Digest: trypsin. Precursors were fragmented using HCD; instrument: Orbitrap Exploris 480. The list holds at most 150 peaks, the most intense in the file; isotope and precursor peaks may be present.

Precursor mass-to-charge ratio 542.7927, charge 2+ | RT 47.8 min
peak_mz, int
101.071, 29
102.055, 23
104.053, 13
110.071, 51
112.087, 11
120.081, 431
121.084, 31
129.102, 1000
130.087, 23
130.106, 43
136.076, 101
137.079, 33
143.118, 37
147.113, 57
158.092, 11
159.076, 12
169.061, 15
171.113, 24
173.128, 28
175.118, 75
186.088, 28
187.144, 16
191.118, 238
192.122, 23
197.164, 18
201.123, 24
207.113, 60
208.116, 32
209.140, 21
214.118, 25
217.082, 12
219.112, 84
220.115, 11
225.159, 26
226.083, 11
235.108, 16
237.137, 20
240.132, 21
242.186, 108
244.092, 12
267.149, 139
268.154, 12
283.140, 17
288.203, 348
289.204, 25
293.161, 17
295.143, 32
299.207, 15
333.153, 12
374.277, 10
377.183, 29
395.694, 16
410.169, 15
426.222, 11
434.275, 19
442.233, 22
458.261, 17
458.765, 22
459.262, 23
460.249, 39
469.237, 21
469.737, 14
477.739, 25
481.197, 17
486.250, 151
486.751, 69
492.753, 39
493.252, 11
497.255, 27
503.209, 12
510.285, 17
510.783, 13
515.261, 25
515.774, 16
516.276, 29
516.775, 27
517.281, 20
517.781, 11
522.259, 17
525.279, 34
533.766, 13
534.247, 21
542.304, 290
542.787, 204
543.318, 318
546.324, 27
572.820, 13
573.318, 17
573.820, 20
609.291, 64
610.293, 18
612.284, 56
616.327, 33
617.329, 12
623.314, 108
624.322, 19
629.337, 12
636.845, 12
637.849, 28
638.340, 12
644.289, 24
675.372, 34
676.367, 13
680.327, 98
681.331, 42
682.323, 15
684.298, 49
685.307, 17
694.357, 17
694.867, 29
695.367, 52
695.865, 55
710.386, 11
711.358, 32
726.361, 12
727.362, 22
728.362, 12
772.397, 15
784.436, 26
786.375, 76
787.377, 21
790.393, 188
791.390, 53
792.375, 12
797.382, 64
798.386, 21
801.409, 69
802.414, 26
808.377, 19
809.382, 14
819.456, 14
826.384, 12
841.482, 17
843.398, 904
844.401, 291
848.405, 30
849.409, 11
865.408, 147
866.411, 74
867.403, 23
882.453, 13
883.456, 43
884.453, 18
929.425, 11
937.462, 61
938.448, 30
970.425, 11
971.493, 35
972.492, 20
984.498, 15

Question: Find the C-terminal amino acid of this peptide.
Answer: Arginine, symbol R.

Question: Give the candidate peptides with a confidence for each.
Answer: LKGYYGDLR (high, 99%)

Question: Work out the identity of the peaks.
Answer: 112.09 (immonium R-NH3) | 136.08 (immonium Y) | 158.09 (y1-NH3) | 175.12 (y1) | 225.16 (b2-NH3) | 242.19 (b2) | 288.20 (y2) | 289.20 (y2 iso1) | 299.21 (b3) | 460.25 (y4) | 477.74 (y8-NH3²⁺) | 486.25 (y8²⁺) | 486.75 (y8²⁺ iso1) | 623.31 (y5) | 624.32 (y5 iso1) | 786.38 (y6) | 787.38 (y6 iso1) | 797.38 (b7) | 798.39 (b7 iso1) | 843.40 (y7) | 844.40 (y7 iso1) | 971.49 (y8) | 972.49 (y8 iso1)
Likely also present: FFDEGDKVK, charge 2, m/z 542.77; its peaks: 147.11 (y1) | 295.14 (b2) | 374.28 (y3) | 410.17 (b3) | 546.32 (y5) | 790.39 (y7) | 937.46 (y8)